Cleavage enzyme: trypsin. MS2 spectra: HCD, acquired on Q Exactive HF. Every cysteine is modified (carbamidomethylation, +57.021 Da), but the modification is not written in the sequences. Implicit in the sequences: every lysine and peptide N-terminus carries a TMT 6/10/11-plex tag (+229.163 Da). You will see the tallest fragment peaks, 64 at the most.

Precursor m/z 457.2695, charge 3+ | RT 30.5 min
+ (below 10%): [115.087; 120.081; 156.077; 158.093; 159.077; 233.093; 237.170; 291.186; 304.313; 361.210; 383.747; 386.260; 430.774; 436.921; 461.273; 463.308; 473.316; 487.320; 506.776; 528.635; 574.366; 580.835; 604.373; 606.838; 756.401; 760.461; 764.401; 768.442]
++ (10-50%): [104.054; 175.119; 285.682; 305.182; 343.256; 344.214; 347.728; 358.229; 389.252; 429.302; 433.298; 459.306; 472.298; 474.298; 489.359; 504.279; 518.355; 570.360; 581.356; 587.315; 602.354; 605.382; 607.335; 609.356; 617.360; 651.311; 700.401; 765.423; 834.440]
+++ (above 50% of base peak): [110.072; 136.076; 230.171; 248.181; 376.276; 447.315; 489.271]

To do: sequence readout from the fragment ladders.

The precursor is at m/z 457.2695, its charge is 3+, and its neutral mass is 1368.787 Da.

The y ladder begins at 19.018 (water plus a proton) and is read from the C-terminus:
y1 376.276: +357.258 = K(+229.16)
y2 447.315: +71.039 = A
y3 518.355: +71.040 = A
y4 605.382: +87.027 = S
y5 768.442: +163.060 = Y
Difference between MH+ and the last y ion: 601.35 = residues not identified by this step

From a start of one proton (1.007), the b ions read from the N-terminal end:
b1 358.229: +357.222 = Q with the terminal +229.16
b2 489.271: +131.042 = M
b3 602.354: +113.083 = L/I
b4 765.423: +163.069 = Y

QMIYSAAK, calculated mass 1368.784 Da, is the peptide that was matched. Telling L from I takes more than these masses.

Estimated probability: 0.99
Fragment annotation:
y(1)	376.276
y(2)	447.315
y(3)	518.355
y(4)	605.382
y(5)	768.442
b(1)	358.229
b(2)	489.271
b(3)	602.354
b(4)	765.423
y(2)-H2O	429.302
b(5)-H2O	834.440
a(2)	461.273
a(3)	574.366
imm M	104.054
imm Y	136.076
whole tag	230.171
Likely co-fragmented peptide: LEHIM(+15.99)DLTR/3 at m/z 458.25, with y(1) 175.119, y(3) 389.252, b(2) 472.298, y(4) 504.279, b(3) 609.356, y(5) 651.311, y(6) 764.401